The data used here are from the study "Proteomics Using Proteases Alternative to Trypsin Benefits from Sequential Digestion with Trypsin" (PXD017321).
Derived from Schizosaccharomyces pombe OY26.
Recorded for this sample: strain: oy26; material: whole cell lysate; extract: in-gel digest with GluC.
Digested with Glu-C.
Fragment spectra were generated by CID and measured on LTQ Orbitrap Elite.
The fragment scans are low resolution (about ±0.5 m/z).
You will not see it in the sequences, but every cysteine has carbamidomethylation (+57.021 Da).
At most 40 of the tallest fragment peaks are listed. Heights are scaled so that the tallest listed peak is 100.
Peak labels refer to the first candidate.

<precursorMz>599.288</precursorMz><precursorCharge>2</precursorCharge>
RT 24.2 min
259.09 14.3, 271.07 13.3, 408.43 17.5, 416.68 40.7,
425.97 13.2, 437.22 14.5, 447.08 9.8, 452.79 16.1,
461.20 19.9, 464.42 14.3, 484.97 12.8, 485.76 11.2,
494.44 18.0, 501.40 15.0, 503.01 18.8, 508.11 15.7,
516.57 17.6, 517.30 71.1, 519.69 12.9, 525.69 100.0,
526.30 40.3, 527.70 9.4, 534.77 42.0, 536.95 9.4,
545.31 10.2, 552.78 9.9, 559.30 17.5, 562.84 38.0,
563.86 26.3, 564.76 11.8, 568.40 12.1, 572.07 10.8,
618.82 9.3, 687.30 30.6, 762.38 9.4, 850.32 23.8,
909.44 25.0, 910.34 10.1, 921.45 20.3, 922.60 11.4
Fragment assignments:
- y(2)-H2O, 259.09
- b(2)-H2O, 271.07
- b(8)++, 525.69
- b(4), 559.30
- b(5), 687.30
- b(6), 850.32
- y(7), 909.44
- y(7) iso1, 910.34
- b(7), 921.45
- b(7) iso1, 922.60
What it could be:
* CKNRKYAEE, 99%
Molecular formula: C49H80N16O17S
Calculated monoisotopic mass: 1196.5608 Da
Explained intensity: 32%
Backbone bonds with an ion: 6 of 8
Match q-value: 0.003
Taxon: Schizosaccharomyces pombe
Precursor neutral mass: 1196.561 Da
Order not fixed by the main ion series: C1-K2, N3-R4